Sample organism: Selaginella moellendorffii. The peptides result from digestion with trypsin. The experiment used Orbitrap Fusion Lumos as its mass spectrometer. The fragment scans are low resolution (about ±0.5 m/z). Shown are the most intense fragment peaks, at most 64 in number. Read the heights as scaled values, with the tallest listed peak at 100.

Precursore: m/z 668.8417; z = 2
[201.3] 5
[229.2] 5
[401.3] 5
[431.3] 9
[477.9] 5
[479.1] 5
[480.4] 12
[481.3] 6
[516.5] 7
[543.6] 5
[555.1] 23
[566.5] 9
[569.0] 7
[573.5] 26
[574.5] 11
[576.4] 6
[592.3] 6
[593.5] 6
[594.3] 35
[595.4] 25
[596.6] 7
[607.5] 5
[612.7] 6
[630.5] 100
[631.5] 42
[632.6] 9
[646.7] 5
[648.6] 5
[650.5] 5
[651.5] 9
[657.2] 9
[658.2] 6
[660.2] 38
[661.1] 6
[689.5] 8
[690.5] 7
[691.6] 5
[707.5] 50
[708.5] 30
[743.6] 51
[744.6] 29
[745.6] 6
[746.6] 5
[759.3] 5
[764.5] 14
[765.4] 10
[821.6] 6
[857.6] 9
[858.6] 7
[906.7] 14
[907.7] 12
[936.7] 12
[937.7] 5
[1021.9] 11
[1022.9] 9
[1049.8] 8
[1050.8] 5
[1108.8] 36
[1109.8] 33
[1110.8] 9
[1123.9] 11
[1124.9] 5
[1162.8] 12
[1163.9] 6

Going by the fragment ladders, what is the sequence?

From precursor m/z 668.8417 and charge 2+, the neutral mass comes to 1335.669 Da.

Start at 19.018 (water plus a proton) and follow the y series from the C-terminus:
y(n) 401.3: +382.3 = an unresolved gap
y(n) 516.5: +115.2 = D
y(n) 573.5: +57.0 = G
y(n) 630.5: +57.0 = G
y(n) 743.6: +113.1 = L/I
y(n) 906.7: +163.1 = Y
y(n) 1021.9: +115.2 = D
y(n) 1108.8: +86.9 = S
From the last y ion up to MH+: 227.9 = maybe D + L/I, or E + V, or M + P, or N + N; order not shown

The b series is read from the N-terminus and starts from a proton (1.007):
b2 229.2: +228.2 = maybe D + L/I, or E + V, or M + P, or N + N; order not shown
b4 431.3: +202.1 = maybe A + M, or C + V, or D + S, or T + T; order not shown
b5 594.3: +163.0 = Y
b6 707.5: +113.2 = L/I
b7 764.5: +57.0 = G
b8 821.6: +57.1 = G
b10 1049.8: +228.2 = maybe D + L/I, or E + V, or M + P, or N + N; order not shown
b11 1162.8: +113.0 = L/I
Going from the last b ion to the whole peptide (MH+ minus water): 155.9 = R

From b 1049.8, y 401.3 and the neutral mass: 113.4 = L/I

Putting the steps together: <gap 228.2>SDYLGGDLLR. This is not a full sequence. Each L may be isoleucine.

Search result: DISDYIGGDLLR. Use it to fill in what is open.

228.2 Da is DI, whose residues add up to 228.111.
The peptide's calculated mass is 1335.667 Da.

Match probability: 0.99
What each peak is:
ion	m/z
y_3+	401.3
y_4+	516.5
y_5+	573.5
y_6+	630.5
y_7+	743.6
y_8+	906.7
y_9+	1021.9
y_10+	1108.8
y_10++	555.1
b_2+	229.2
b_4+	431.3
b_5+	594.3
b_6+	707.5
b_7+	764.5
b_8+	821.6
b_10+	1049.8
b_11+	1162.8
b_5-H2O+	576.4
b_6-H2O+	689.5
a_2+	201.3
a_5+	566.5
p-H2O++	660.2
y_5+ M+1	574.5
y_6+ M+1	631.5
b_6+ M+1	708.5
y_7+ M+1	744.6
y_9+ M+1	1022.9
b_10+ M+1	1050.8
b_11+ M+1	1163.9